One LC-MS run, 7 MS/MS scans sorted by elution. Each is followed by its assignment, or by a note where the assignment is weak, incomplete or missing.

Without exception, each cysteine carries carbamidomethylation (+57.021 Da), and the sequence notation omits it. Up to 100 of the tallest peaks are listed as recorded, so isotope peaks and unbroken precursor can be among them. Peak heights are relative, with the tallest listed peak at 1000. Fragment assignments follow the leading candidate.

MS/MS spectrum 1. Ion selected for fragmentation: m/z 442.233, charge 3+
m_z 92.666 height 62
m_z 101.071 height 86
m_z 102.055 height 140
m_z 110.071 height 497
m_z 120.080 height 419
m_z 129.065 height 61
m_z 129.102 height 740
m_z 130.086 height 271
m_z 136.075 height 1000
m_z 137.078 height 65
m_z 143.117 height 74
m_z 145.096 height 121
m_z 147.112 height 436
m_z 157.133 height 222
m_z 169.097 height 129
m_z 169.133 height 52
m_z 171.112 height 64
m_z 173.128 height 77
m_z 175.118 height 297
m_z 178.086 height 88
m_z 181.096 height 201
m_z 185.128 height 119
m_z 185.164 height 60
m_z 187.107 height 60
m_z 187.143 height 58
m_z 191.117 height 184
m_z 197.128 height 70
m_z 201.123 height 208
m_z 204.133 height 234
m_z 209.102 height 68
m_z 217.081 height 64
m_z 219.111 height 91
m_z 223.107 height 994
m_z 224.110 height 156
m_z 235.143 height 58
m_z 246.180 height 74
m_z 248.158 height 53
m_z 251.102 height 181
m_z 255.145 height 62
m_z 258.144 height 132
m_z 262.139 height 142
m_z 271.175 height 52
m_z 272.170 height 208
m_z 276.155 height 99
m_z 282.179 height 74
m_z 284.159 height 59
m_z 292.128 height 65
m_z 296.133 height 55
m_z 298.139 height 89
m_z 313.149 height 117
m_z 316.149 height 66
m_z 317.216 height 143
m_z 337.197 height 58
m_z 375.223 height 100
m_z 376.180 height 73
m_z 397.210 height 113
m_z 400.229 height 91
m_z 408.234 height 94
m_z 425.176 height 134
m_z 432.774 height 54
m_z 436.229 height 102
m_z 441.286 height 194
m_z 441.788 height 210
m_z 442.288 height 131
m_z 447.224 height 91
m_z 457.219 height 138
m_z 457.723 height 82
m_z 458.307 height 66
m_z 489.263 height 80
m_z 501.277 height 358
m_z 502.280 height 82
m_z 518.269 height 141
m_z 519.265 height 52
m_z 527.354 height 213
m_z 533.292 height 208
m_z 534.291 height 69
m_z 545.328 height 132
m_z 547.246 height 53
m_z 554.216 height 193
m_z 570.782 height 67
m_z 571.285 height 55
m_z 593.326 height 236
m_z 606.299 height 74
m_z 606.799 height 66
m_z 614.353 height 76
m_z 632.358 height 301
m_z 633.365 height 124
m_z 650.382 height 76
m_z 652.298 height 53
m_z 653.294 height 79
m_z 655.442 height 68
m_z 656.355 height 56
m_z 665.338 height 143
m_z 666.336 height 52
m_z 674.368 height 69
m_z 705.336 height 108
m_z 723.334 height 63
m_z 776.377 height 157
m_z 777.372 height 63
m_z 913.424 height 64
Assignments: y1 147.112 | y2 262.139 | y3 376.180 | y4 489.263 | y6 705.336 | y7 776.377 | y8 913.424 | y8^2 457.219 | y11^2 570.782 | y12^2 606.299 | b2 185.128 | y1-H2O 129.102 | y1-NH3 130.086 | a2 157.133 | prec-H2O^3 436.229 | imm(H) 110.071 | y8^2 isotope 457.723 | y11^2 isotope 571.285 | y12^2 isotope 606.799
Peptide: LAGGIHATDLNDK (prob. 99%)
Neutral mass: 1323.677 Da

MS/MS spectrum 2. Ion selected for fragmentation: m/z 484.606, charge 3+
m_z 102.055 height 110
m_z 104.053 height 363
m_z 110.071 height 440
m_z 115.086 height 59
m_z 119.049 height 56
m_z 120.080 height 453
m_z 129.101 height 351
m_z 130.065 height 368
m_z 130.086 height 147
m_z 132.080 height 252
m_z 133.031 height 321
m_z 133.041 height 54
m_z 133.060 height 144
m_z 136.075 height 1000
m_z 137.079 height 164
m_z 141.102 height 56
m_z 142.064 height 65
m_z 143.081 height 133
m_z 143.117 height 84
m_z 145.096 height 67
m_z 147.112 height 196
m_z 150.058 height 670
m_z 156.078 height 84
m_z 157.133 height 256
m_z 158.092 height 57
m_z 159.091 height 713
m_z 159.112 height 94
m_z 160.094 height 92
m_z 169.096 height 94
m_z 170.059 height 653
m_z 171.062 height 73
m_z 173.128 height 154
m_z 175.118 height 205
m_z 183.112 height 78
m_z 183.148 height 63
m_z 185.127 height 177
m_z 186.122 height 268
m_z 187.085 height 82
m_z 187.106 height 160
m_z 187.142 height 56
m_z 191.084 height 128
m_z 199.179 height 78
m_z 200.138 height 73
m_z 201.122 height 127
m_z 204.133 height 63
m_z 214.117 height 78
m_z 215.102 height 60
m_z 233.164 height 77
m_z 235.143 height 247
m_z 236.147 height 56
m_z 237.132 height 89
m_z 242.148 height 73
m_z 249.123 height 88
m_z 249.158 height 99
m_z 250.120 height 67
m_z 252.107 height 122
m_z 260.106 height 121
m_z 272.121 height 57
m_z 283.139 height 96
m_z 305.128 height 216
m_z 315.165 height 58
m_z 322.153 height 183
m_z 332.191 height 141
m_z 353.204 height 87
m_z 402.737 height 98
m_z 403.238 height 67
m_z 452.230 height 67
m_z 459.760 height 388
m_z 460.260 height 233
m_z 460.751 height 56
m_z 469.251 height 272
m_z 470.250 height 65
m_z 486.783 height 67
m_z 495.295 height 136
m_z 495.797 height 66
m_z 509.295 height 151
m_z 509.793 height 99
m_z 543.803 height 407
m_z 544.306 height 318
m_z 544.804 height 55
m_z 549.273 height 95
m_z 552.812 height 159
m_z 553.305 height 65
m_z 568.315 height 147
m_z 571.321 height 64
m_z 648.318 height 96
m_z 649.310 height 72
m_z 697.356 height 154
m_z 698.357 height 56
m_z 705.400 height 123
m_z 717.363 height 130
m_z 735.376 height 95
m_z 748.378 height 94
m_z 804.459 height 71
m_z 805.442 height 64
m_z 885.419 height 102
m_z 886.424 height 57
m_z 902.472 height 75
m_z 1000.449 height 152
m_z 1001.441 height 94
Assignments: y1 150.058 | y2 249.123 | b2 185.127 | b3 242.148 | b7 705.400 | b7^2 353.204 | b8 804.459 | b8^2 402.737 | b9^2 459.760 | b10^2 509.295 | b11^2 552.812 | b11-H2O^2 543.803 | a2 157.133 | internal PTHVN 549.273 | imm(M) 104.053 | imm(H) 110.071 | b8^2 isotope 403.238 | b9^2 isotope 460.260 | b10^2 isotope 509.793 | b11-H2O^2 isotope 544.306 | b11-H2O^2 2nd isotope 544.804
Peptide: LAGKPTHVNVSVVM (prob. 99%)
Neutral mass: 1450.796 Da

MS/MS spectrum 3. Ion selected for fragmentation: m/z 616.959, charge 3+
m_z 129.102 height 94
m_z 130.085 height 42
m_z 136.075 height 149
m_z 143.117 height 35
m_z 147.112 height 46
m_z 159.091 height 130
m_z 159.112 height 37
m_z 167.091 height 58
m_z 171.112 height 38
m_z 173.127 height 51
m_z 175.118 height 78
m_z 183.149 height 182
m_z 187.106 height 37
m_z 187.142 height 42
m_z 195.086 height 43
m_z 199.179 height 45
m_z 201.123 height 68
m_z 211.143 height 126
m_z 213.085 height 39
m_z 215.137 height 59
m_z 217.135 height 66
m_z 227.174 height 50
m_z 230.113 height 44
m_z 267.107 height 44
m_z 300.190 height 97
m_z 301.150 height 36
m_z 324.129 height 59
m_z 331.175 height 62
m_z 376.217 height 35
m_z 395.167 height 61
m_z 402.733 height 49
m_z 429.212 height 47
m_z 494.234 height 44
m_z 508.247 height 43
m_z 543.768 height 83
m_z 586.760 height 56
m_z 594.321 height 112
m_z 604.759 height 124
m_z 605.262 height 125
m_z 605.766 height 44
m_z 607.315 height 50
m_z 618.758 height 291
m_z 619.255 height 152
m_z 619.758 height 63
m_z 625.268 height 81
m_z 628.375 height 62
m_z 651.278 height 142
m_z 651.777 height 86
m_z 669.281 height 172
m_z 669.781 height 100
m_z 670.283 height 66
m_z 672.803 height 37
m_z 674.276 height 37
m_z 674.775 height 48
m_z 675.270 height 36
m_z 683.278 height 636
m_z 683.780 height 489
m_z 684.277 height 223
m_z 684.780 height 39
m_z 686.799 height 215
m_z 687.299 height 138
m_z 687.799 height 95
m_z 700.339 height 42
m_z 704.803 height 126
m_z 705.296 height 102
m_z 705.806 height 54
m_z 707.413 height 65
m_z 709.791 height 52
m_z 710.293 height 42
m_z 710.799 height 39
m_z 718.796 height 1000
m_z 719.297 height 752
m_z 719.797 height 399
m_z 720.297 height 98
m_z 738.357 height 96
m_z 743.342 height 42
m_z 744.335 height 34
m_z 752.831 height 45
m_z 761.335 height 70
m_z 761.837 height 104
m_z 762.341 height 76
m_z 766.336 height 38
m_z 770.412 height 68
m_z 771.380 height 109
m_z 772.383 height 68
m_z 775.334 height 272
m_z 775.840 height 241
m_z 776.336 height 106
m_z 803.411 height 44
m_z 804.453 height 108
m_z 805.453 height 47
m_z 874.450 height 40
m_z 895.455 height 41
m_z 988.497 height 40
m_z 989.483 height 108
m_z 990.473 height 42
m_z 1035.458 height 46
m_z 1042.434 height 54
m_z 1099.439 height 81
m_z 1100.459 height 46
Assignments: y3 300.190 | b3 301.150 | b9 1042.434 | b10 1099.439 | b11^2 618.758 | b12^2 683.278 | b13^2 718.796 | b14^2 775.334 | b10-CH4SO 1035.458 | b12-H2O^2 674.276 | b13-H2O^2 709.791 | b14-H2O^2 766.336 | internal GHE 324.129 | internal GHEA 395.167 | b11^2 isotope 619.255 | b11^2 2nd isotope 619.758 | b12-H2O^2 isotope 674.775 | b12^2 isotope 683.780 | b12^2 2nd isotope 684.277 | b12^2 3rd isotope 684.780 | b13-H2O^2 isotope 710.293 | b13-H2O^2 2nd isotope 710.799 | b13^2 isotope 719.297 | b13^2 2nd isotope 719.797 | b13^2 3rd isotope 720.297 | b14^2 isotope 775.840 | b14^2 2nd isotope 776.336
Peptide: KGDTFSCM(+15.99)VGHEALPLA (prob. 99%)
Neutral mass: 1847.855 Da

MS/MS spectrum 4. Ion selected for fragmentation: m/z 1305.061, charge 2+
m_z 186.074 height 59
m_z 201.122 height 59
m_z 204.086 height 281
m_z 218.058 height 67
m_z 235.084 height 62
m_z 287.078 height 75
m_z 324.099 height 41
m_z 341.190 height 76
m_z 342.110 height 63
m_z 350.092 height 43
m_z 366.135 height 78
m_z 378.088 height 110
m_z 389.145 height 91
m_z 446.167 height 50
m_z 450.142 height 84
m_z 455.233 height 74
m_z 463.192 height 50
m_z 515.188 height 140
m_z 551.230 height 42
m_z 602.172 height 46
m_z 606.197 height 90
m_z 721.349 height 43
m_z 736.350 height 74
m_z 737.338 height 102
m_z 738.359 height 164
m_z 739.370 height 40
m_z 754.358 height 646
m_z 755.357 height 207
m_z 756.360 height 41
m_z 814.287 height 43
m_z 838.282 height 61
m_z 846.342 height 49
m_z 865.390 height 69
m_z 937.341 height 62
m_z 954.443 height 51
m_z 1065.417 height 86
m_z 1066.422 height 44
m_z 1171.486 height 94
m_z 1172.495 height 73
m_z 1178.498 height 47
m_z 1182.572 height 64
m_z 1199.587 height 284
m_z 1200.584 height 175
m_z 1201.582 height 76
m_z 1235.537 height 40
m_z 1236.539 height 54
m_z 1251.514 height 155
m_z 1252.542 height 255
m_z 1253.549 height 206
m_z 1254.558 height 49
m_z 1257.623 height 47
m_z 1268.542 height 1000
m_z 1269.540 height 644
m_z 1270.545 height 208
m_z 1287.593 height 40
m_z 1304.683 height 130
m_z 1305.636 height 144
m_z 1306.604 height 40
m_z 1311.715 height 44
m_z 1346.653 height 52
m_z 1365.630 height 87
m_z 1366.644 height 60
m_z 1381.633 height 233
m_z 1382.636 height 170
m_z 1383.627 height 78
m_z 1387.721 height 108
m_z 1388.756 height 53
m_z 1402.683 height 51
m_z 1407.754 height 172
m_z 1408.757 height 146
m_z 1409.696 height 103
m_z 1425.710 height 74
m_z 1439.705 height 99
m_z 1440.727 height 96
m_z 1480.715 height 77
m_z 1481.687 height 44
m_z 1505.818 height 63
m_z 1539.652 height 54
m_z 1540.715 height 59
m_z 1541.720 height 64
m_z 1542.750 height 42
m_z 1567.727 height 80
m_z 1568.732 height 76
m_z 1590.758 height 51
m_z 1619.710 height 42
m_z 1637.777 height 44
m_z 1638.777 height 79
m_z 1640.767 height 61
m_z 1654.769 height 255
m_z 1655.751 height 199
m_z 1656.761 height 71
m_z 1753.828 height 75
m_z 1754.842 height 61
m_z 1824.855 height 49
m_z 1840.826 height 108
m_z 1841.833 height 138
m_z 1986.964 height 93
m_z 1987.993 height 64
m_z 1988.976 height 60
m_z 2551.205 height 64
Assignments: y3 341.190 | y4 455.233 | y6 754.358 | y8 954.443 | y10 1171.486 | y11 1268.542 | y12 1381.633 | y13 1480.715 | y14 1567.727 | y15 1654.769 | y16 1753.828 | y17 1840.826 | b3 389.145 | b4 446.167 | b5 606.197 | y6-NH3 737.338 | y7-H2O 865.390 | y11-NH3 1251.514 | b7-H2O 838.282 | b8-H2O 937.341 | a2 201.122 | internal CGC 378.088 | internal PGCAE 515.188 | internal PW(+15.99)NH 551.230 | y6 isotope 755.357 | y6 2nd isotope 756.360 | y10 isotope 1172.495 | y11 isotope 1269.540 | y11 2nd isotope 1270.545 | y12 isotope 1382.636 | y14 isotope 1568.732 | y16 isotope 1754.842 | y17 isotope 1841.833
Peptide: DLCGCYSVSSVLPGCAEPW(+15.99)NHGK (prob. 65%); else DLCGCYSVSSVLPGCAEP(+15.99)WNHGK (prob. 5%); else something unlisted (prob. 30%)
Neutral mass: 2608.107 Da

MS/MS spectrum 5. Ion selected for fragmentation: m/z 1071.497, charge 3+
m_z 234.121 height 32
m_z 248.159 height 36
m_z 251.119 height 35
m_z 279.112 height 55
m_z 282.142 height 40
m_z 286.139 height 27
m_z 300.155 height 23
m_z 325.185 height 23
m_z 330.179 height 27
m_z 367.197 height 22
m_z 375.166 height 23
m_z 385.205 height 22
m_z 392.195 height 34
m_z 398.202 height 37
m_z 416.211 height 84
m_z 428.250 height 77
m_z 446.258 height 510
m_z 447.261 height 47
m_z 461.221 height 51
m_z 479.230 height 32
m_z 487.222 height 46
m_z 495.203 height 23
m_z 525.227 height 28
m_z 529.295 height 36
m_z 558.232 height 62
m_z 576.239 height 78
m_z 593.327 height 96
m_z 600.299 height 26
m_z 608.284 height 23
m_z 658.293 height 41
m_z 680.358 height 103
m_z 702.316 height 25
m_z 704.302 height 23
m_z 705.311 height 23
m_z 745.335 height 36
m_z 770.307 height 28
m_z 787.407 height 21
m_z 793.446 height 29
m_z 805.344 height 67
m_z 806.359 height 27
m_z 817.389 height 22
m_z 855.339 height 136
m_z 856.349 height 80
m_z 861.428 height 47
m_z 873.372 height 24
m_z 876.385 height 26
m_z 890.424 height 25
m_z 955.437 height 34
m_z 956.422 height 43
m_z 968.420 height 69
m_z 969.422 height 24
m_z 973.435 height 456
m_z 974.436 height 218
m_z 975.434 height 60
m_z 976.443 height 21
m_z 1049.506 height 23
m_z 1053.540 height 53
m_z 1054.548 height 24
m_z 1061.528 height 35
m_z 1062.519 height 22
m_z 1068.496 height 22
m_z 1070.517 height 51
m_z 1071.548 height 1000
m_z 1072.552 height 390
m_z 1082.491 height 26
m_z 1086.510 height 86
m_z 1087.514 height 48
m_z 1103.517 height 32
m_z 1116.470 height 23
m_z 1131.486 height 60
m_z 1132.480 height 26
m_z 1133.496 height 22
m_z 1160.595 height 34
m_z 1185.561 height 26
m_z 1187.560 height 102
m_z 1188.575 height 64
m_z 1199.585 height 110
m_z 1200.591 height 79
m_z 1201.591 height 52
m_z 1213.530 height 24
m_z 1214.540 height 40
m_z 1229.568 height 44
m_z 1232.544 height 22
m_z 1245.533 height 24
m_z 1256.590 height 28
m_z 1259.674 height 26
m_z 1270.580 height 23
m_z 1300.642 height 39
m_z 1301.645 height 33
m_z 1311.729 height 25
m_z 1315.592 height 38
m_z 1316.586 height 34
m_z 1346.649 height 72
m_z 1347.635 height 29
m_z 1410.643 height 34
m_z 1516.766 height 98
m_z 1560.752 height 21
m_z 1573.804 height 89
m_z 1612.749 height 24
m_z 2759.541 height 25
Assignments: y4 416.211 | y5 576.239 | y6 704.302 | y7 805.344 | y8 876.385 | y9 973.435 | y9^2 487.222 | y10 1086.510 | y11 1187.560 | y12 1300.642 | b3 375.166 | b8 873.372 | b12 1245.533 | y4-H2O 398.202 | y5-H2O 558.232 | y9-H2O 955.437 | y9-NH3 956.422 | y10-H2O 1068.496 | y27-H2O^2 1410.643 | a2 234.121 | internal GDL 286.139 | y9 isotope 974.436 | y9 2nd isotope 975.434 | y9 3rd isotope 976.443 | y10 isotope 1087.514 | y12 isotope 1301.645
Peptide: NFP(+15.99)PSQDASGDLYTTSSQLTLPATQCPDGK (prob. 35%); else something unlisted (prob. 65%)
Neutral mass: 3211.469 Da

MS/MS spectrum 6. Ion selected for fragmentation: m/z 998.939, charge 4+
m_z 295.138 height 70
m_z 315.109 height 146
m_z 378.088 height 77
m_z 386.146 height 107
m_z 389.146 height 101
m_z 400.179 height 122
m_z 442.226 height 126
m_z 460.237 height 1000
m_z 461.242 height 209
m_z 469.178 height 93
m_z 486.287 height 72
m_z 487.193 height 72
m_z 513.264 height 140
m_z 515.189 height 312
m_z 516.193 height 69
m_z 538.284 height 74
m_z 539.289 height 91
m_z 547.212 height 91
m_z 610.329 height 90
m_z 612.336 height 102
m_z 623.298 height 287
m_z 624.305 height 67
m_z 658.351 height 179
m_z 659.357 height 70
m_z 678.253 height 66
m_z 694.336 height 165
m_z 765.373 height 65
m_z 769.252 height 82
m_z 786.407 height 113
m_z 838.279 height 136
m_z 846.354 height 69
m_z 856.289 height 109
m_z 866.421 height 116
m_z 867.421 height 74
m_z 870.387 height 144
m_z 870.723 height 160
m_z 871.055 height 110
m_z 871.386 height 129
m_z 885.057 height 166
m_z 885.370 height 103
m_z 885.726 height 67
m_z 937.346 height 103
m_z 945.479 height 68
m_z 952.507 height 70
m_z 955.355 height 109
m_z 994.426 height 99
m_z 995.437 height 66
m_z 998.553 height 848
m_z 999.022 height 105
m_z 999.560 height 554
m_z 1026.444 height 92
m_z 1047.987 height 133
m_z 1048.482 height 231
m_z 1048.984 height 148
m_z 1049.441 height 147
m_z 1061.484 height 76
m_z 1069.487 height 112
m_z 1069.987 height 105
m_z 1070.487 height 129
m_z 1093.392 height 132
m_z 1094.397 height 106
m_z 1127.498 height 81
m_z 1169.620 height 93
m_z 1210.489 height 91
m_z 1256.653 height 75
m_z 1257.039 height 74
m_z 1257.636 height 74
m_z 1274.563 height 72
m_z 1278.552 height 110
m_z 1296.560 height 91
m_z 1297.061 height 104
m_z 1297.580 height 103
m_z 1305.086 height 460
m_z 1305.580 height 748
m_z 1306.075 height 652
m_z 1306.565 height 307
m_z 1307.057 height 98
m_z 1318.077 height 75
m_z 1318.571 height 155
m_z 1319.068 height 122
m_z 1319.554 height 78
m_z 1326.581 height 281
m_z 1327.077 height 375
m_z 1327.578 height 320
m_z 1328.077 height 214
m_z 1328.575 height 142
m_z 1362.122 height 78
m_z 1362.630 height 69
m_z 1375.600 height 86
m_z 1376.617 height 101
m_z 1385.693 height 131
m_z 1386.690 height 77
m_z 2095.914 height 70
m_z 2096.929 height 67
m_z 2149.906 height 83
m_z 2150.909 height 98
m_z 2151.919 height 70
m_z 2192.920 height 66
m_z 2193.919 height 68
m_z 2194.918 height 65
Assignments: y4 460.237 | y5 623.298 | y6 694.336 | y7 765.373 | y8 866.421 | y9 1026.444 | y10 1127.498 | y11 1274.563 | y12 1375.600 | y18^2 1069.487 | y23^2 1326.581 | b3 389.146 | b6 769.252 | b7 856.289 | b8 955.355 | y4-H2O 442.226 | y23-NH3^2 1318.077 | b7-H2O 838.279 | b8-H2O 937.346 | b11-H2O 1210.489 | prec-H2O^4 994.426 | internal PGC 315.109 | internal CGC 378.088 | internal PGCA 386.146 | internal PGCAE 515.189 | y4 isotope 461.242 | internal PGCAE isotope 516.193 | y5 isotope 624.305 | y8 isotope 867.421 | y18^2 isotope 1069.987 | y18^2 2nd isotope 1070.487 | y23-NH3^2 isotope 1318.571 | y23-NH3^2 2nd isotope 1319.068 | y23^2 isotope 1327.077 | y23^2 2nd isotope 1327.578 | y23^2 3rd isotope 1328.077
Peptide: DLCGCYSVSSVLPGCAEPWNHGK(+43.01)TFTCTAAYPESK (prob. 30%); else something unlisted (prob. 70%)
Neutral mass: 3991.727 Da

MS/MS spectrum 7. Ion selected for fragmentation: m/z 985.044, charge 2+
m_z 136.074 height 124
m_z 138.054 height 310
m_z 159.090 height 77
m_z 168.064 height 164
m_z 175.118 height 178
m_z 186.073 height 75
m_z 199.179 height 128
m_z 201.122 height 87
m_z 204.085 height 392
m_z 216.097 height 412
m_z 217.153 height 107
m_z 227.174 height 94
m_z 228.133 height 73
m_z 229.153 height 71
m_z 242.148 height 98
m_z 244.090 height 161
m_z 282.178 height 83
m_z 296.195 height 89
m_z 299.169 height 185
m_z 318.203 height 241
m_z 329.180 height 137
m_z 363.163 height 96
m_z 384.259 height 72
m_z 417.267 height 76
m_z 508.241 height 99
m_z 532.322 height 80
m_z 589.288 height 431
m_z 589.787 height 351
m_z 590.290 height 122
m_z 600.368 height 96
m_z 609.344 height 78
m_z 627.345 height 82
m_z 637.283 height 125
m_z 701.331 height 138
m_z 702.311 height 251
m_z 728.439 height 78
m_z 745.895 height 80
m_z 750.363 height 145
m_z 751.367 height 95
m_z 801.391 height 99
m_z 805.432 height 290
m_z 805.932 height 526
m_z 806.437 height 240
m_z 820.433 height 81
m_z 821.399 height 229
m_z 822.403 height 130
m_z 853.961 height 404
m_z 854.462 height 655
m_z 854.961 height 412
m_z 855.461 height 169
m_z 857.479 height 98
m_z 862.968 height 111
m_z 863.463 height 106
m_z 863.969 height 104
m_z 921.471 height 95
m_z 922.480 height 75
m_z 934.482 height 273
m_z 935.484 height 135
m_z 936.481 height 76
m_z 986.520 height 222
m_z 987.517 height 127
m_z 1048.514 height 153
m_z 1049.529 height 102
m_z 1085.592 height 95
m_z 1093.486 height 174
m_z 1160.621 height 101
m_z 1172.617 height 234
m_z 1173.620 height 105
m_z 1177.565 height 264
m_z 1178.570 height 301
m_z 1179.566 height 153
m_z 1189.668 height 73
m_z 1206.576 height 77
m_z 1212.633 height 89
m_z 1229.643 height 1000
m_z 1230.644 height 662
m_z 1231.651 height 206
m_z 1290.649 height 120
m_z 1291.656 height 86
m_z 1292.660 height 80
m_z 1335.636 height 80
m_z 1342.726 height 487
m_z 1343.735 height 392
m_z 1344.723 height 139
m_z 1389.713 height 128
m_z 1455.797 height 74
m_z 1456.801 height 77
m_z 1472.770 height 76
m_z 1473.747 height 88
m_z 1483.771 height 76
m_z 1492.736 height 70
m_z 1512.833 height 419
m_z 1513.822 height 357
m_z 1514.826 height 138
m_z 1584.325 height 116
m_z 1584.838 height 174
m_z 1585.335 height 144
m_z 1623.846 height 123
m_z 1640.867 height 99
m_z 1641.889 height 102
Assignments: y1 175.118 | y6 728.439 | y7 857.479 | y9 1085.592 | y10 1172.617 | y11 1229.643 | y12 1342.726 | y13 1455.797 | y14 1512.833 | b2 216.097 | b3 329.180 | b6 627.345 | internal IQG 299.169 | y10 isotope 1173.620 | y11 isotope 1230.644 | y11 2nd isotope 1231.651 | y12 isotope 1343.735 | y13 isotope 1456.801
Peptide: SQIQGLIGSVEEQLAQLR (prob. 99%)
Neutral mass: 1968.073 Da

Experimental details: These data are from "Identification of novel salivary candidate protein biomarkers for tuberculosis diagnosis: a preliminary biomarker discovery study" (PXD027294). Source organism: Homo sapiens. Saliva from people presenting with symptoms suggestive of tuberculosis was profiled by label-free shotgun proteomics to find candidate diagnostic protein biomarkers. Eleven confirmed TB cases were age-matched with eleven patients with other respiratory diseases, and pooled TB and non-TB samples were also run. Experimental condition: material: saliva. Digestion of the proteins employed trypsin. Instrument: Q Exactive; fragmentation: HCD.